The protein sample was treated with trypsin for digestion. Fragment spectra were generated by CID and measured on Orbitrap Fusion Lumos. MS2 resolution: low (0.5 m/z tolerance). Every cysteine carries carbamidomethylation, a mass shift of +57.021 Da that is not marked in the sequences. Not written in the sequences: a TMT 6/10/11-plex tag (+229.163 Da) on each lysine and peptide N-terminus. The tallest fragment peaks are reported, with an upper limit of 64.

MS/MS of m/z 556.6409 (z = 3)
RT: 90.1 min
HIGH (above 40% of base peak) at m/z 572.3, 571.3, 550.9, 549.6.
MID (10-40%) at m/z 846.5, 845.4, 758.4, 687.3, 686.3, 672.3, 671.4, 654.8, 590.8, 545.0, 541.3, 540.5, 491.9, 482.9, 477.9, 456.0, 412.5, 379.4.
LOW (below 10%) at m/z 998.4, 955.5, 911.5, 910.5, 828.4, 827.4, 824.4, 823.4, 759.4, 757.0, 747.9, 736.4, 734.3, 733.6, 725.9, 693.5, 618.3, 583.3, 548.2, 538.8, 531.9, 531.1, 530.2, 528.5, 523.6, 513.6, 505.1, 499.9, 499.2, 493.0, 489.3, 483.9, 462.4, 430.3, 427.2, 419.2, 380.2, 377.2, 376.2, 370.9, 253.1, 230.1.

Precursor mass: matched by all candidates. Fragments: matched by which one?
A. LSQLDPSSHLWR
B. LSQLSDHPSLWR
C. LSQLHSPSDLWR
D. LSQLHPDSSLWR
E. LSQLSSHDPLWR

Option E: LSQLSSHDPLWR. The b and y ions that match come to 5 for A, 8 for B, 6 for C, 5 for D and 15 for E.

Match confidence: 99%
Annotated peaks: 412.5 is y6²⁺, 430.3 is b2, 456.0 is y7²⁺, 482.9 is b7-H2O²⁺, 491.9 is b7²⁺, 499.2 is y8²⁺, 530.2 is a3, 540.5 is b8-H2O²⁺, 549.6 is b8²⁺, 550.9 is prec-H2O³⁺, 571.3 is y4, 671.4 is b4, 686.3 is y5, 758.4 is b5, 823.4 is y6, 827.4 is b6-H2O, 845.4 is b6, 910.5 is y7